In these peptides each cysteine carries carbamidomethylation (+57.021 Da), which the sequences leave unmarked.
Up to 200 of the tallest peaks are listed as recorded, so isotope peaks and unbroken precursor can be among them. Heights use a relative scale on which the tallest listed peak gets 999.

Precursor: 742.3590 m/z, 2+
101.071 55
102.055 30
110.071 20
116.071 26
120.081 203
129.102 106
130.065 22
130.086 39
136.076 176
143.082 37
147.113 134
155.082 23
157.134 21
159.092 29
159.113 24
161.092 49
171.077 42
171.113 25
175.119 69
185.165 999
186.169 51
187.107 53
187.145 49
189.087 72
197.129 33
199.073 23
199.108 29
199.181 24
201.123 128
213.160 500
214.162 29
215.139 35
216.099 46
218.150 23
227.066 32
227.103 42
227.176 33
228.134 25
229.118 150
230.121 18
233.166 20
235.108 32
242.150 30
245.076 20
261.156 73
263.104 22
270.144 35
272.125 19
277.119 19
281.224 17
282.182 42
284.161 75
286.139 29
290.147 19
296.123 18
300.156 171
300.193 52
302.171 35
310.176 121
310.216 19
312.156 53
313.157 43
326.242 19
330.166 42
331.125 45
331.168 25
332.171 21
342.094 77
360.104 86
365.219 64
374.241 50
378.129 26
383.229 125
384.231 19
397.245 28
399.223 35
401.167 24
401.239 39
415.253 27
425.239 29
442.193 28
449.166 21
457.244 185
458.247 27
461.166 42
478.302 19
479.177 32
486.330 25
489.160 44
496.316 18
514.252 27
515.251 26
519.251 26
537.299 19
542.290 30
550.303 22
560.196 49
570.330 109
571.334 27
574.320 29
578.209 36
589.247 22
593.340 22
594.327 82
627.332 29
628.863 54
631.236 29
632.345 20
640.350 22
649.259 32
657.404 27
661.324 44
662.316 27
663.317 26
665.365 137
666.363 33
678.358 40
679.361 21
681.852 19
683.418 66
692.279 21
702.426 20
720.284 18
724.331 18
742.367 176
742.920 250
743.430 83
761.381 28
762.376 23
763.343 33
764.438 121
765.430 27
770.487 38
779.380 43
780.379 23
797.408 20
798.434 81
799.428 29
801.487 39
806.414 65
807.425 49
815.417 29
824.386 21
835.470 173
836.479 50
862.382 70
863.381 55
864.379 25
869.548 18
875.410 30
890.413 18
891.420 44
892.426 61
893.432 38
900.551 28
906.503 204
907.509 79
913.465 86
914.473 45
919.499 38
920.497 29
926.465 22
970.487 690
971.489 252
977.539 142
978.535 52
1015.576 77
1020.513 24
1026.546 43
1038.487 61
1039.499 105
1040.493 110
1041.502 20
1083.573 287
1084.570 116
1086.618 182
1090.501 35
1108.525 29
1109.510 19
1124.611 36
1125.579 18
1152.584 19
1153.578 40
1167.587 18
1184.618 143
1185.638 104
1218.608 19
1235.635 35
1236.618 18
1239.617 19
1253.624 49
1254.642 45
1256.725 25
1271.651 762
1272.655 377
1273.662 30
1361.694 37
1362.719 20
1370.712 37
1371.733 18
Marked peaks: 102.055 = a(1) | 120.081 = Imm-F | 129.102 = y(1)-H2O | 130.086 = y(1)-NH3 | 136.076 = Imm-Y | 147.113 = y(1) | 227.066 = b(2)-H2O | 228.134 = internal VAG | 242.150 = internal AAV | 245.076 = b(2) | 261.156 = y(2) | 342.094 = b(3)-H2O | 360.104 = b(3) | 374.241 = y(3) | 378.129 = internal DDF | 449.166 = internal DDFA | 489.160 = b(4)-H2O | 537.299 = y(4) | 560.196 = b(5)-H2O | 578.209 = b(5) | 594.327 = y(5) | 631.236 = b(6)-H2O | 665.365 = y(6) | 666.363 = y(6) isotope | 720.284 = b(7) | 764.438 = y(7) | 835.470 = y(8) | 836.479 = y(8) isotope | 906.503 = y(9) | 907.509 = y(9) isotope | 977.539 = y(10) | 978.535 = y(10) isotope | 1124.611 = y(11)
First choice: EDDFAAAVAGYLNK [secure]
Modifications: none | Calculated mass: 1482.6991 Da | Precursor mass error: +2.9 ppm | Matched intensity: 18% | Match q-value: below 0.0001 | Residues the ladder does not order: E1-D2
Likely interfering peptide: LVSTLGDDILFYK (2+, m/z 742.40): 213.160 = b(2) | 300.193 = b(3) | 310.176 = y(2) | 401.239 = b(4) | 457.244 = y(3) | 570.330 = y(4) | 683.418 = y(5) | 913.465 = y(7) | 970.487 = y(8) | 1083.573 = y(9) | 1184.618 = y(10) | 1271.651 = y(11)

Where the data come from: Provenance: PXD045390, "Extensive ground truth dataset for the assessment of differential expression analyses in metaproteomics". Proteolysis was carried out with trypsin. Mass spectrometer Orbitrap Exploris 480, fragmentation HCD.